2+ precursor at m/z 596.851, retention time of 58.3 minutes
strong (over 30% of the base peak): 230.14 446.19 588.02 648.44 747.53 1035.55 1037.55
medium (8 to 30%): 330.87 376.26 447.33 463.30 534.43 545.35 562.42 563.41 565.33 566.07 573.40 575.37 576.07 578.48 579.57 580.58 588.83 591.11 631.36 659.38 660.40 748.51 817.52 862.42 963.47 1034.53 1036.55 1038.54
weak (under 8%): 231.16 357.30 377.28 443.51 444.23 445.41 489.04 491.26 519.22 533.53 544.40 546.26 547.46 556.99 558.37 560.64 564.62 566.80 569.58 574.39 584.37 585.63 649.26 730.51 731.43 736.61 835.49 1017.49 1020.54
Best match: [TMT6plex]-TDVNASK[TMT6plex]
ID confidence: secure
Modifications: a TMT 6/10/11-plex tag on the N-terminus and a TMT 6/10/11-plex tag on K7
Theoretical neutral mass: 1191.6865 Da
Intensity explained: 46%
Bond coverage: 6 of 6
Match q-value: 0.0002
Taxon: Homo sapiens
Residues the ladder does not order: none
Fragment annotation: y1 at 376.26 | y2 at 463.30 | y3 at 534.43 | y4 at 648.44 | y5 at 747.53 | y6 at 862.42 | b2 at 446.19 | b3 at 545.35 | b4 at 659.38 | b6 at 817.52 | y4-NH3 or a4 at 631.36 | precursor-H2O²⁺ at 588.02 | y1 13C at 377.28 | b2 13C at 447.33 | b3 13C at 546.26 | y4 13C at 649.26 | y5 13C at 748.51

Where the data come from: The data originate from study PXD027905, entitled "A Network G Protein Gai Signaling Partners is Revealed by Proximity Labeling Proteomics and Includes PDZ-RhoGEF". Sample source (organism): Homo sapiens. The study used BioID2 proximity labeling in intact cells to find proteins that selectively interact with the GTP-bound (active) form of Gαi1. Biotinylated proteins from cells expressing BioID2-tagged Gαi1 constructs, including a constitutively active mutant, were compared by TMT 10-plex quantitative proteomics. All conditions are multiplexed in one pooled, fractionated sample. Digestion protease: trypsin. MS instrument: Orbitrap Fusion | fragmentation: CID. Fragment tolerance: 0.5 m/z.